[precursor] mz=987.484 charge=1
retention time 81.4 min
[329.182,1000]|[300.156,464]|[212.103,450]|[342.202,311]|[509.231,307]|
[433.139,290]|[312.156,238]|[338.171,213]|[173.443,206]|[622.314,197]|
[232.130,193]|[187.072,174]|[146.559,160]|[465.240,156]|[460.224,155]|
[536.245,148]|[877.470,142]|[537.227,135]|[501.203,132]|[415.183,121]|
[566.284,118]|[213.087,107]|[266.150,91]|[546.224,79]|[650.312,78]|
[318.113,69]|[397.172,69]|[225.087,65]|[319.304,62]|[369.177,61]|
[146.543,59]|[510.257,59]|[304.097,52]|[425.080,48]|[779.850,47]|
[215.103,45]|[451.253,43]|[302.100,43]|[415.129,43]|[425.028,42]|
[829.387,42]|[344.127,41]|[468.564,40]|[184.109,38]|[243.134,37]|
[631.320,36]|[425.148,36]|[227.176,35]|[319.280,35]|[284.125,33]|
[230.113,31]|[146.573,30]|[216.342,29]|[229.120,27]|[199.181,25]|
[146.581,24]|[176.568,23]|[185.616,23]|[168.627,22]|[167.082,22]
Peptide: DLEGIMPNV 45%; else GELLDMPNV 45%
Neutral mass: 986.477 Da
What each peak is for the first candidate: 229.12 (b2), 232.13 (y2), 300.16 (LEG internal), 329.18 (y3), 397.17 (b4-H2O), 415.18 (b4), 460.22 (y4), 510.26 (b5-H2O)

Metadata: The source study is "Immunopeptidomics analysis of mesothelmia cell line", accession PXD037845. Sample origin: Homo sapiens. The peptides were measured without protease digestion. Instrument of acquisition: Orbitrap Fusion.